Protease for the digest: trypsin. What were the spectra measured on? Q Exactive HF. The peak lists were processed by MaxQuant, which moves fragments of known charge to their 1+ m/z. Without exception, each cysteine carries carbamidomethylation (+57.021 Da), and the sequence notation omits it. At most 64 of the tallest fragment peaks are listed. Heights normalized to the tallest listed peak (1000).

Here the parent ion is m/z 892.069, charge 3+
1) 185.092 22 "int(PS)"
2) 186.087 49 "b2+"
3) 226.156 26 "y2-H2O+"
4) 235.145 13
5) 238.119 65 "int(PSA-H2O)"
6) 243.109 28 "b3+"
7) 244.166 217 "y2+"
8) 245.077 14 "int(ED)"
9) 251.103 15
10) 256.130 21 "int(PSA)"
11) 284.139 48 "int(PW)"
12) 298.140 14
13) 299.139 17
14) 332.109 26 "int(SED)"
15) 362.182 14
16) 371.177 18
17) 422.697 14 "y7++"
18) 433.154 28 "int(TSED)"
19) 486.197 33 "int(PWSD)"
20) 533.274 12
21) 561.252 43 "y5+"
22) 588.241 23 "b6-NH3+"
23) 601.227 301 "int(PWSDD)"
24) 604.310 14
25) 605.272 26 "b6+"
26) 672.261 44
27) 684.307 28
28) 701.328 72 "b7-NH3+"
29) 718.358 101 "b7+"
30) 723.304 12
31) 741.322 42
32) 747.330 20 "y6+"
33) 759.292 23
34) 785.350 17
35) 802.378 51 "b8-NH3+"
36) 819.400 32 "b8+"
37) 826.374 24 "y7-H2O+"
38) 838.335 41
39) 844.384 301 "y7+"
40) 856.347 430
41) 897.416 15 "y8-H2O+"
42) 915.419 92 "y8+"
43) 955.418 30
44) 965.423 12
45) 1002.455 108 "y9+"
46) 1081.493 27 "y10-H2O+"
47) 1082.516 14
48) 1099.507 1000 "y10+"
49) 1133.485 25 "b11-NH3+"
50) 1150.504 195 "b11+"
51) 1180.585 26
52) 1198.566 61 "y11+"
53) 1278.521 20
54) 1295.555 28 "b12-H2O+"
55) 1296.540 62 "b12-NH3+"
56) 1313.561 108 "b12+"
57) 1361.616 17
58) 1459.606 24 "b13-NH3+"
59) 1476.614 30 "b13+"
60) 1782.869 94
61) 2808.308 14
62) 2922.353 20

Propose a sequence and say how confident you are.
NAGFTNITSEDYYVPSAPWSDDPK
Estimated confidence: 99%

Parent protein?
Methyltransferase (SMACR_09737, A0A8S8ZEK7), residues 304 to 327.